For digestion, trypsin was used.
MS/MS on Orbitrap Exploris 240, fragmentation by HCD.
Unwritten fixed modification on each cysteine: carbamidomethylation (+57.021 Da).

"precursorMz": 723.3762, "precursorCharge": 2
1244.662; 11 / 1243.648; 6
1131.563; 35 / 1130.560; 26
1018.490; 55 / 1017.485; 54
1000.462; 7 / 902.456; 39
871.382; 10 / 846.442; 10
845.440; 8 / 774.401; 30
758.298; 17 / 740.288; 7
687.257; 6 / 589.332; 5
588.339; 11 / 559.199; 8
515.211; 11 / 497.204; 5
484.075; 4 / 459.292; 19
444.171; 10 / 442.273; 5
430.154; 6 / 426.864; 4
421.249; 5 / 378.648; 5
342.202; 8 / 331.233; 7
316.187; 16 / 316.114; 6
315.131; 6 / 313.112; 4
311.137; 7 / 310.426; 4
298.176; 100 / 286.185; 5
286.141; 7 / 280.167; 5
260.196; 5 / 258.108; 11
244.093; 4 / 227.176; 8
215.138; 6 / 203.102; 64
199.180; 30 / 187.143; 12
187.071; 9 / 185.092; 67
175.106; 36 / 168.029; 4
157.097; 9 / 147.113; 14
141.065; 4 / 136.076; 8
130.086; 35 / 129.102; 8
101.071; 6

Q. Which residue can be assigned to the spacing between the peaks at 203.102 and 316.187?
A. Taking the difference yields 113.085, in agreement with leucine or isoleucine (L/I), residue mass 113.084.

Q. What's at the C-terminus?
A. Lysine, symbol K.

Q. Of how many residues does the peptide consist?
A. Residue count: 14.

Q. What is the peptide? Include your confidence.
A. TTIIDGAGEEQAIK - 0.99

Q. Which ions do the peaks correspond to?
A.
101.071,immonium Q
129.102,y1-H2O+
130.086,y1-NH3+
147.113,y1+
175.106,a2+
185.092,b2-H2O+
187.071,internal-GE
187.143,internal-TI-CO
199.180,internal-II-CO
203.102,b2+
215.138,internal-TI
227.176,internal-II
244.093,internal-DGA
258.108,internal-EQ
260.196,y2+
286.141,internal-IDG
298.176,b3-H2O+
315.131,internal-GAGE
316.114,internal-GEE
316.187,b3+
331.233,y3+
342.202,internal-IID
444.171,internal-GEEQ
459.292,y4+
588.339,y5+
774.401,y7+
845.440,y8+
902.456,y9+
1000.462,y10-NH3+
1017.485,y10+
1018.490,y10+ 13C
1130.560,y11+
1131.563,y11+ 13C
1243.648,y12+

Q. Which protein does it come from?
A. Chaperonin GroEL (groL, A0ABD4KMS5, Vibrio anguillarum), residues 330 to 343; it is shared, with other genes numbering 1.

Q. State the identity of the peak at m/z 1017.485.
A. Peak m/z 1017.485 -> y10+: the last 10 residues (DGAGEEQAIK), charge 1+.

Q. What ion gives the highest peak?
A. You are looking at b3-H2O+ at m/z 298.176, which corresponds to the first 3 residues (TTI), charge 1+ after loss of water.